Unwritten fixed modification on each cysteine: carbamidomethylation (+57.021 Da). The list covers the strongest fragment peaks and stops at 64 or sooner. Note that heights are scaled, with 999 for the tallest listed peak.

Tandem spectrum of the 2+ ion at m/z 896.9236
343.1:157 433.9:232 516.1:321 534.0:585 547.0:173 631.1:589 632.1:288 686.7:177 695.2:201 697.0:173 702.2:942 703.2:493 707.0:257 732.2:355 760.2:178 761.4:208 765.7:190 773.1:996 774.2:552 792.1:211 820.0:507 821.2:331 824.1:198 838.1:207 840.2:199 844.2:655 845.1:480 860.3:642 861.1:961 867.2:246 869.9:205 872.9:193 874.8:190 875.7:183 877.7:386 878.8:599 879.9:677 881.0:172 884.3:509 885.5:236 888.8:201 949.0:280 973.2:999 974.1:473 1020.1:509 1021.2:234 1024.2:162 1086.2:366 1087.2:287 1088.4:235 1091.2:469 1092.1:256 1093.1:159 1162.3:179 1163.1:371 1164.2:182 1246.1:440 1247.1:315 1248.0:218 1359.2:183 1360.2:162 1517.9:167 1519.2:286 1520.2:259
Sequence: LCCLCIEAAADQIQK
Estimated confidence: 99%
Calculated monoisotopic mass: 1791.8318 Da; Error: +0.5 ppm; Backbone bonds with an ion: 11 of 14; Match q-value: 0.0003
Fragment ions: b3 at 433.9, y4 at 516.1, b4 at 547.0, y5 at 631.1, y5 isotope at 632.1, y6 at 702.2, y6 isotope at 703.2, b5 at 707.0, y13(2+) at 760.2, y7 at 773.1, y7 isotope at 774.2, a6 at 792.1, b6 at 820.0, b6 isotope at 821.2, y14(2+) at 840.2, y8 at 844.2, b7 at 949.0, y9 at 973.2, y9 isotope at 974.1, b8 at 1020.1, b8 isotope at 1021.2, y10 at 1086.2, y10 isotope at 1087.2, b9 at 1091.2, b9 isotope at 1092.1, b10 at 1162.3

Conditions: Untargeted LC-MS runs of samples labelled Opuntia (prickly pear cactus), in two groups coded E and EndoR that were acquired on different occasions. The protease here was trypsin. Fragment ions were generated by CID. Fragment m/z values are accurate only to about 0.5.